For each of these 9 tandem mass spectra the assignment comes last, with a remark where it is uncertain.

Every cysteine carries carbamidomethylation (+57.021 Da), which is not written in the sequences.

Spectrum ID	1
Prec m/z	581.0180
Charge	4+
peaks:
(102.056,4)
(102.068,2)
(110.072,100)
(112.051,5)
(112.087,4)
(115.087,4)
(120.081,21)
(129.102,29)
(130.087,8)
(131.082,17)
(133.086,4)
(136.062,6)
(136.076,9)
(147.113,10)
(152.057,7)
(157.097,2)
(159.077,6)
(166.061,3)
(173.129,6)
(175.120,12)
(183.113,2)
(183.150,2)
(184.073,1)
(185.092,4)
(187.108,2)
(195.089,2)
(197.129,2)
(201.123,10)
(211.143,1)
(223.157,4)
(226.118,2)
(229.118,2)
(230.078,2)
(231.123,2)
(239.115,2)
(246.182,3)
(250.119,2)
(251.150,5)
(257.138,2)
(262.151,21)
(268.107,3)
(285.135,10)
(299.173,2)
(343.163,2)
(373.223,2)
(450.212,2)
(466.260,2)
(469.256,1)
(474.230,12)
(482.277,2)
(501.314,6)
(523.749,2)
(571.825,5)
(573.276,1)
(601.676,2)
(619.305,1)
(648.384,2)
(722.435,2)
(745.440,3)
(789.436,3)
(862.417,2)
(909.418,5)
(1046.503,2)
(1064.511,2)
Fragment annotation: imm(H) = 110.072 | imm(R-NH3) = 112.087 | imm(F) = 120.081 | imm(Y) = 136.076 | int. PS-CO = 157.097 | int. VT-CO = 173.129 | y1 = 175.120 | int. VT-H2O = 183.113 | int. LP-CO = 183.150 | int. PS = 185.092 | int. VT = 201.123 | int. LP = 211.143 | int. HL-CO = 223.157 | int. TH = 239.115 | int. HL = 251.150 | a2 = 257.138 | y2 = 262.151 | b2 = 285.135 | y4 = 474.230 | b8^2 = 523.749 | b7 = 909.418 | b8 = 1046.503 | y10-H3PO4 = 1064.511
Call: FHNYFVTHLPSSS[Phospho]LHPDSR (confidence 35%); alternatively FHNYFVTHLPS[Phospho]SSLHPDSR (confidence 30%); alternatively FHNYFVTHLPSS[Phospho]SLHPDSR (confidence 25%)
Positional isomers that this scan does not fully resolve.

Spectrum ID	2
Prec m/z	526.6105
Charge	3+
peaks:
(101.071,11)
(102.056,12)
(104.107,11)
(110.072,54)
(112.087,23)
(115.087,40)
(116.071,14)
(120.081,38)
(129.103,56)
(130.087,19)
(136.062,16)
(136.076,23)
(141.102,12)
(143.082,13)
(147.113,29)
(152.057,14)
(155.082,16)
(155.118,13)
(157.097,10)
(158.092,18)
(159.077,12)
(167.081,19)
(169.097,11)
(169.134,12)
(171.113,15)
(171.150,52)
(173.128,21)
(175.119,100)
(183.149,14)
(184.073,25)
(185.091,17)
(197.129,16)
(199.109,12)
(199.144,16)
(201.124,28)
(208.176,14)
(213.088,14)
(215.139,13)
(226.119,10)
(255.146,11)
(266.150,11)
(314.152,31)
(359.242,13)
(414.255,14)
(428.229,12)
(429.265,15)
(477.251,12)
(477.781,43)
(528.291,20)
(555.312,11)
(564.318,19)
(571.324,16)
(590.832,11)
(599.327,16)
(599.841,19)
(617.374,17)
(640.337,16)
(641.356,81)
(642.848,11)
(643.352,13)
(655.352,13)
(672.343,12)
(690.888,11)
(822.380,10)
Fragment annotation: imm(Q) = 101.071 | imm(R-NH3) = 112.087 | y1-NH3 = 158.092 | a2 = 171.150 | y1 = 175.119 | b2 = 199.144 | y5-H2O = 528.291 | y10-H3PO4^2 = 555.312 | y11-H3PO4^2 = 590.832 | y12-H3PO4^2 = 641.356 | y6 = 643.352 | y13-H3PO4^2 = 690.888
Call: VVTAS[Phospho]IQRPNLSGR (confidence 45%); alternatively VVT[Phospho]ASIQRPNLSGR (confidence 45%); alternatively another sequence or form (confidence 10%)
Positional isomers that this scan does not fully resolve.

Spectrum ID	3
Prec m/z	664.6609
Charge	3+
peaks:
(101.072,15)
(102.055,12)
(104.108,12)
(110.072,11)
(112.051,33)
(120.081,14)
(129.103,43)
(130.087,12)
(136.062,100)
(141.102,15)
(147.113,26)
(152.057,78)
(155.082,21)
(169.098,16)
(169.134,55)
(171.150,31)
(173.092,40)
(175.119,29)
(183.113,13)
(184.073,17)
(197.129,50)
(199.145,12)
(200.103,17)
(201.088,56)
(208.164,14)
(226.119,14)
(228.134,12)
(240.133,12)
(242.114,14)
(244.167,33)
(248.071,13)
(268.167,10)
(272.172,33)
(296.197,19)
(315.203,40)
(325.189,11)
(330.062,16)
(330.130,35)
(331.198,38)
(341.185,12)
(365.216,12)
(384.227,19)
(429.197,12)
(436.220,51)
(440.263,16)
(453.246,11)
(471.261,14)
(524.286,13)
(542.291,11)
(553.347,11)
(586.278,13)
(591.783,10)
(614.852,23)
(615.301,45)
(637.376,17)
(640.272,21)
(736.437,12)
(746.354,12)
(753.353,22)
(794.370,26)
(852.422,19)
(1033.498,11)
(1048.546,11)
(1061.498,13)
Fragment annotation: imm(Q) = 101.072 | imm(E) = 102.055 | y1-H2O = 129.103 | y1-NH3 = 130.087 | y1 = 147.113 | a2 = 173.092 | b2 = 201.088 | int. APV = 268.167 | int. PVV = 296.197 | y3 = 315.203 | b3 = 330.130 | int. ATAP = 341.185 | y4-H3PO4 = 384.227 | b4 = 429.197 | y5-H3PO4 = 471.261 | y6-H3PO4 = 542.291 | y6 = 640.272 | y7 = 753.353 | y8 = 852.422 | y10 = 1048.546
Call: AEEVQGSATAPVVLASS[Phospho]PAK (confidence 95%); alternatively AEEVQGSATAPVVLAS[Phospho]SPAK (confidence 5%)
Positional isomers that this scan does not fully resolve.

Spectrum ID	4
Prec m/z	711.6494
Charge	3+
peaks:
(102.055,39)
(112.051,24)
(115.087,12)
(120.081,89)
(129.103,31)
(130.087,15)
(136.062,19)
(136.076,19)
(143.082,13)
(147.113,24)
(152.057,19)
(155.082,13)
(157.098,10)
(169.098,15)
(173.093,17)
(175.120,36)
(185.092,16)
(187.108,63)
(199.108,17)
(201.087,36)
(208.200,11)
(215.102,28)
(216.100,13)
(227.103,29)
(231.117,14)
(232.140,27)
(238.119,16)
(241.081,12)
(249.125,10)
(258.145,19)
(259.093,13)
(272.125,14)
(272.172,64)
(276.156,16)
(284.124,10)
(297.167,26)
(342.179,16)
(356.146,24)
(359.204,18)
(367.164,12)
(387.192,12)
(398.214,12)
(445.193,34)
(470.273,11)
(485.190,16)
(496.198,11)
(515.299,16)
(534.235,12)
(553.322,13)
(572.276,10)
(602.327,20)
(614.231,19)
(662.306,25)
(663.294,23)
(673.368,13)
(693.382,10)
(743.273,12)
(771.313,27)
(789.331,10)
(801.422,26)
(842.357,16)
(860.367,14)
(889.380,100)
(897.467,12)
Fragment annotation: a1 = 102.055 | y1-H2O = 129.103 | y1-NH3 = 130.087 | y1 = 147.113 | a2 = 173.093 | b2 = 201.087 | y2-H2O = 258.145 | int. EAA = 272.125 | y2 = 276.156 | b3-H2O = 284.124 | int. PEE = 356.146 | y3-H2O = 387.192 | y7^2 = 445.193 | int. PEEE = 485.190 | int. PEEEE = 614.231 | int. PEEEEE = 743.273 | b8-H2O = 771.313 | b8 = 789.331 | b9-H2O = 842.357 | b9 = 860.367 | y7 = 889.380
Call: EATTEGEAAAEAIPEEEEEK (confidence 90%)

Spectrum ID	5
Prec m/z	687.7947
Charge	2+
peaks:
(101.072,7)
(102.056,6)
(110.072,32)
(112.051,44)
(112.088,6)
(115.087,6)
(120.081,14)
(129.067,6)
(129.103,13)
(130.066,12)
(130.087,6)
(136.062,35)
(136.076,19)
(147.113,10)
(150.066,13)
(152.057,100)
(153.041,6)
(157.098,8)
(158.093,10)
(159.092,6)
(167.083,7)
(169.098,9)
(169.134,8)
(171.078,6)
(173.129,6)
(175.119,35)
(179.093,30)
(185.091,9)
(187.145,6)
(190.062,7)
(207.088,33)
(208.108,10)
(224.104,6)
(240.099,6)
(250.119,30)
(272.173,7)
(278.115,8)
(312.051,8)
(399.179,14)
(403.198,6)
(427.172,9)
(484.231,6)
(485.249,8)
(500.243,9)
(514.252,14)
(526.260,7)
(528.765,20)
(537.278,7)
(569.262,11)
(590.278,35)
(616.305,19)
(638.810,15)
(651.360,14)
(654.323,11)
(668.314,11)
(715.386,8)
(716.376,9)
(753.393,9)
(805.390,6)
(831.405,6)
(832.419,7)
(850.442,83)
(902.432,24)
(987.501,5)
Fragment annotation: imm(Q) = 101.072 | imm(H) = 110.072 | imm(R-NH3) = 112.088 | imm(Y) = 136.076 | y1-NH3 = 158.093 | y1 = 175.119 | b4-H3PO4 = 427.172 | y8-H2O^2 = 485.249 | y4 = 526.260 | y9-H3PO4^2 = 528.765 | p-H3PO4^2 = 638.810 | y5 = 654.323 | y6 = 753.393 | y7 = 850.442 | y8 = 987.501
Call: GYS[Phospho]HPVQTYSR (confidence 99%)

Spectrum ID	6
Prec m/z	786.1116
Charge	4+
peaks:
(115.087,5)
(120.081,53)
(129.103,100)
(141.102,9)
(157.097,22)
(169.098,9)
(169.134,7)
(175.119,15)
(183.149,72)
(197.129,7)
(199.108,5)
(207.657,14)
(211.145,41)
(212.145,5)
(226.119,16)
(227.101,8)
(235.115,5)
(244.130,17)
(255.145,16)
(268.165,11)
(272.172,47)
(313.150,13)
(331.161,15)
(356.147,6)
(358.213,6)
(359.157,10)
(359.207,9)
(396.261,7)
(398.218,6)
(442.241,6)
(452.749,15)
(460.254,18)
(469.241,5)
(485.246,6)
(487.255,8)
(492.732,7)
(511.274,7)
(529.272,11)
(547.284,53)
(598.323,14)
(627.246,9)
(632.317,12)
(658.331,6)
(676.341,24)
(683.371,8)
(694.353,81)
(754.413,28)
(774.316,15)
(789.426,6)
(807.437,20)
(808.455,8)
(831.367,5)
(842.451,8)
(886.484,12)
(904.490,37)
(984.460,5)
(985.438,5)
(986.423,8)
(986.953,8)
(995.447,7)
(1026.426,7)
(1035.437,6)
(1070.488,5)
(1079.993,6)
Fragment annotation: imm(F) = 120.081 | a2 = 129.103 | int. AP-CO = 141.102 | b2 = 157.097 | int. AP = 169.098 | int. PV-CO = 169.134 | y1 = 175.119 | int. PL-CO = 183.149 | int. PV = 197.129 | int. TP = 199.108 | int. PL = 211.145 | b3-H2O = 226.119 | int. PE = 227.101 | b3 = 244.130 | y2-NH3 = 255.145 | int. PVA = 268.165 | y2 = 272.172 | a4 = 331.161 | int. PEE = 356.147 | int. PLF = 358.213 | b4 = 359.157 | y3 = 359.207 | int. KPVA = 396.261 | y4-H2O = 442.241 | y8^2 = 452.749 | y4 = 460.254 | b5-H2O = 469.241 | b5 = 487.255 | y5-H2O = 529.272 | y5 = 547.284 | y6-H2O = 676.341 | b7 = 683.371 | y6 = 694.353 | b8 = 754.413 | y7-H2O = 789.426 | y7 = 807.437 | y8-H2O = 886.484 | y8 = 904.490 | b19-H2O^2 = 1026.426 | b19^2 = 1035.437 | b21-H3PO4^2 = 1070.488
Call: GVSDKPVAPEEMS[Phospho]PHPDDTPAPLFSTSPR (confidence 75%); alternatively GVSDKPVAPEEMSPHPDDT[Phospho]PAPLFSTSPR (confidence 20%)
Positional isomers that this scan does not fully resolve.

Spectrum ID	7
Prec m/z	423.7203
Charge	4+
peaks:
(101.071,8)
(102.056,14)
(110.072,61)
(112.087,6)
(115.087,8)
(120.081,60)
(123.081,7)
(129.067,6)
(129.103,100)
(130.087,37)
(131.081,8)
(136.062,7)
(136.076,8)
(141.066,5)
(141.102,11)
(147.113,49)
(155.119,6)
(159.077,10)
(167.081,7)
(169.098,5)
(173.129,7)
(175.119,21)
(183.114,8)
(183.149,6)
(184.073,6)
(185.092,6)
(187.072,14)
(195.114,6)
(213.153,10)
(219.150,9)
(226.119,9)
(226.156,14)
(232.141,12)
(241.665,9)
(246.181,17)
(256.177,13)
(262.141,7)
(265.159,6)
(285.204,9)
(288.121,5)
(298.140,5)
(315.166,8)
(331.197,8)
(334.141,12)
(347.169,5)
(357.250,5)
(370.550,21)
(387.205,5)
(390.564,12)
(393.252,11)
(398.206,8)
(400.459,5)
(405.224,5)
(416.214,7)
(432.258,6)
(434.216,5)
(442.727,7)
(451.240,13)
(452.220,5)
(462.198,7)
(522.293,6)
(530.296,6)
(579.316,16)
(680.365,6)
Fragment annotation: imm(Q) = 101.071 | imm(E) = 102.056 | imm(F) = 120.081 | y1-H2O = 129.103 | y1-NH3 = 130.087 | y1 = 147.113 | b2-NH3 = 183.114 | y2 = 246.181 | int. ADT = 288.121 | b3-NH3 = 298.140 | b3 = 315.166 | int. GEF = 334.141 | y3 = 393.252 | b4-H2O = 398.206 | b4 = 416.214 | b8-NH3^2 = 434.216 | b8^2 = 442.727 | y4 = 522.293 | y5 = 579.316 | y6 = 680.365
Call: KADTPKDQQTGEFVK (confidence 99%)

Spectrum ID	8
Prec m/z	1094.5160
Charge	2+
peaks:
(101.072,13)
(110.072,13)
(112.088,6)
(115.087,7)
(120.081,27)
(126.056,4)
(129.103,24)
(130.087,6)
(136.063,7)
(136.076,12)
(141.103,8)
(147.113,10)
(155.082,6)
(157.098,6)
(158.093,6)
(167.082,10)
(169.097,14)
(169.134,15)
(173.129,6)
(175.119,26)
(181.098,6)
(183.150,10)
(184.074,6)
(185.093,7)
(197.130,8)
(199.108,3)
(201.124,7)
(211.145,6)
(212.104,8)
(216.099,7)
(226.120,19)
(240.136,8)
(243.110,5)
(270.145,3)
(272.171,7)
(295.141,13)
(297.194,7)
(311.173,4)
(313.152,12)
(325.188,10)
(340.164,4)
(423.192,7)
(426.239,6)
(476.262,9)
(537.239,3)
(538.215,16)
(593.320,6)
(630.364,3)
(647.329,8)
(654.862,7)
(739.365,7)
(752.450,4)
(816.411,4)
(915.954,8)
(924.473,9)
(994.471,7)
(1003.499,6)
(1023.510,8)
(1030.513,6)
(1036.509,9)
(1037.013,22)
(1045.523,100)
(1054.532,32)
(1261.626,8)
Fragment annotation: imm(Q) = 101.072 | imm(H) = 110.072 | imm(R-NH3) = 112.088 | imm(F) = 120.081 | y1-NH3 = 158.093 | y1 = 175.119 | int. GSA = 216.099 | b2 = 243.110 | int. PGSA = 313.152 | b3 = 340.164 | b5 = 593.320 | y6 = 630.364 | b8-H2O = 816.411 | y18-H3PO4^2 = 924.473 | b10 = 1036.509 | p-H3PO4^2 = 1045.523
Call: NQPPRPGSAMAHFS[Phospho]PVGTTR (confidence 85%); alternatively another sequence or form (confidence 15%)

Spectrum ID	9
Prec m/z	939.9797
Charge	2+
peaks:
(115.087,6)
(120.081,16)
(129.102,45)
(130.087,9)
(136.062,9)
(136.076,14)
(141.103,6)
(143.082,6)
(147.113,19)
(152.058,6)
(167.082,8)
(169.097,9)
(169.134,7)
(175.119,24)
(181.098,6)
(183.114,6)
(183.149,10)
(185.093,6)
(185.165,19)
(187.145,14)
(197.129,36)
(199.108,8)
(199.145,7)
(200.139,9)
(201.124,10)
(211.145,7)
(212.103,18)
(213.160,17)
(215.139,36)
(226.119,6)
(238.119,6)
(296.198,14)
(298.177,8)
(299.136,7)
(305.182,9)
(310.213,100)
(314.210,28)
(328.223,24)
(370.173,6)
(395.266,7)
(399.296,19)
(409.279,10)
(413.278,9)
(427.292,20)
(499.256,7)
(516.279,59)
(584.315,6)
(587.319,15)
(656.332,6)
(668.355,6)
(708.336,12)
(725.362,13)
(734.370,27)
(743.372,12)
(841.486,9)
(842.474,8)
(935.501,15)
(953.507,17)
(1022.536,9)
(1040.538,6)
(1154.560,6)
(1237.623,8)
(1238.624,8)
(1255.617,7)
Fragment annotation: y1-H2O = 129.102 | y1-NH3 = 130.087 | int. AP-CO = 141.103 | y1 = 147.113 | int. SP-H2O = 167.082 | int. AP = 169.097 | int. PL-CO = 183.149 | int. SP = 185.093 | int. LV-CO = 185.165 | a2 = 187.145 | b2-H2O = 197.129 | int. VV = 199.145 | y2-H2O = 200.139 | y2-NH3 = 201.124 | int. PL = 211.145 | int. PN = 212.103 | int. LV = 213.160 | b2 = 215.139 | int. TLV-H2O = 296.198 | int. SPL = 298.177 | int. NSP = 299.136 | y3 = 305.182 | b3-H2O = 310.213 | int. TLV = 314.210 | b3 = 328.223 | int. APNS = 370.173 | a4 = 399.296 | b4-H2O = 409.279 | int. TLVV = 413.278 | b4 = 427.292 | y5-NH3 = 499.256 | y5 = 516.279 | y6 = 587.319 | y7-H3PO4 = 656.332 | y8-H3PO4 = 743.372 | y10-H3PO4 = 953.507 | y11-H3PO4 = 1040.538
Call: LTLVVTNSPLSS[Phospho]APNSAK (confidence 70%); alternatively LTLVVTNSPLS[Phospho]SAPNSAK (confidence 20%)
Positional isomers that this scan does not fully resolve.

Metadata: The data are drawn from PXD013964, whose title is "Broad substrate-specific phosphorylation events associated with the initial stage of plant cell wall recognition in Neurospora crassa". Source organism: Neurospora crassa. Enzyme: trypsin. The peptides were measured on Q Exactive.